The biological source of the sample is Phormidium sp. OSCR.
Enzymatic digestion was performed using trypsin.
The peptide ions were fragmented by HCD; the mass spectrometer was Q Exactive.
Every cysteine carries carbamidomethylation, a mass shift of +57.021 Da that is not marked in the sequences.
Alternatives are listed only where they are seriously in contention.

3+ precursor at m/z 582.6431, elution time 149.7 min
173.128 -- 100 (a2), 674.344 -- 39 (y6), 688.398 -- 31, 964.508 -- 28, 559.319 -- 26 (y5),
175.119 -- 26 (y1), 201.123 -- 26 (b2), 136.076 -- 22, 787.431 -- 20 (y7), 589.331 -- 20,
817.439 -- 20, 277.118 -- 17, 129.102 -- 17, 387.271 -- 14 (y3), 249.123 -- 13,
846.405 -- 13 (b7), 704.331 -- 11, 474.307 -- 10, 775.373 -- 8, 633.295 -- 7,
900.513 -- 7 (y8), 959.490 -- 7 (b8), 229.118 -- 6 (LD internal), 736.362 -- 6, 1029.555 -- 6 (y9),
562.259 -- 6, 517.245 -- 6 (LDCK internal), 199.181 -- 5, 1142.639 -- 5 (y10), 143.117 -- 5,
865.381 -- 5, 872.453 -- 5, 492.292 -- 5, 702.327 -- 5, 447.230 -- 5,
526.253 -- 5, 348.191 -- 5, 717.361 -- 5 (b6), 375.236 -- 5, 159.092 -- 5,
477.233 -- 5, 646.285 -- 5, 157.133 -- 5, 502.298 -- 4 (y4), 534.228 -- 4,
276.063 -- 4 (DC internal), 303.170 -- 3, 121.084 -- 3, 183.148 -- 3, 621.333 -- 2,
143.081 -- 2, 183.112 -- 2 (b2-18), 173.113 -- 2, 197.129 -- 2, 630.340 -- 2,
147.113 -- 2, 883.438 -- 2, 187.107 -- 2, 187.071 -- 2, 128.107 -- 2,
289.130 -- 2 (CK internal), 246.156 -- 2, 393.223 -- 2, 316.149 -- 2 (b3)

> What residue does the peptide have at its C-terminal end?
It is arginine (R).

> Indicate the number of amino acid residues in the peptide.
It has 15 residues.

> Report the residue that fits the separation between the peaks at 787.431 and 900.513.
The interval measures 113.082 and matches leucine or isoleucine (L/I), residue mass 113.084.

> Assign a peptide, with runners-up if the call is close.
SLDCKLEILDGDIVR
Conf.: almost certain, 99%

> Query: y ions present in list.
y1, y3, y4, y5, y6, y7, y8, y9 and y10.

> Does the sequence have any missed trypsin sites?
1 skipped, after K5.

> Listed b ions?
b2, b3, b6, b7 and b8.

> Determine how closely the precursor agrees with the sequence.
The error is +2.6 ppm, given a calculated m/z of 582.6416.